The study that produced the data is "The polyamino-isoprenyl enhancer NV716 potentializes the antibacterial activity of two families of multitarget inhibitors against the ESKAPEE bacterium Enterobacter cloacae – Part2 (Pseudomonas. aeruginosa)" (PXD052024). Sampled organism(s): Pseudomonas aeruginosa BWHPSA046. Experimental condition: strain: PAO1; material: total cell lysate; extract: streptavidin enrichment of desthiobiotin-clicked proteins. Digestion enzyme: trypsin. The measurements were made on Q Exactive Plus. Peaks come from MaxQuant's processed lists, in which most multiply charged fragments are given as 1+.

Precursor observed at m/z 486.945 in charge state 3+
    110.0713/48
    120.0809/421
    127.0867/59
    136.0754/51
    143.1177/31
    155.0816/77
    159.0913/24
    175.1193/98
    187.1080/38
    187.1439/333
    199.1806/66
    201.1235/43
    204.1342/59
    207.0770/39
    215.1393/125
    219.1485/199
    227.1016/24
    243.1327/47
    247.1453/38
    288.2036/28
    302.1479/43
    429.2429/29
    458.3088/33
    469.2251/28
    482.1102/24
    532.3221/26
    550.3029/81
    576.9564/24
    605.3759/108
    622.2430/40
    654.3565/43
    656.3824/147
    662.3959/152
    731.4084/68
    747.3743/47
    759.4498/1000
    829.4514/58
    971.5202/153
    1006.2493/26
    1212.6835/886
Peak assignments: 120.0809 (immonium F), 175.1193 (y1), 219.1485 (a2), 227.1016 (int. PE), 247.1453 (b2), 288.2036 (y2), 532.3221 (y4), 550.3029 (y9(2+)), 656.3824 (y11(2+)), 829.4514 (y7), 1212.6835 (y10)
Match: FVLNRPEAPFLR, near certain
Formula: C69H107N19O16
Share of listed intensity explained: 41%
Bond coverage: 7 of 11
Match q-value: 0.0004
Protein's organism: Pseudomonas aeruginosa
Precursor neutral mass: 1457.813 Da
Order not fixed by the main ion series: N4-R5, P6-A8, P9-F10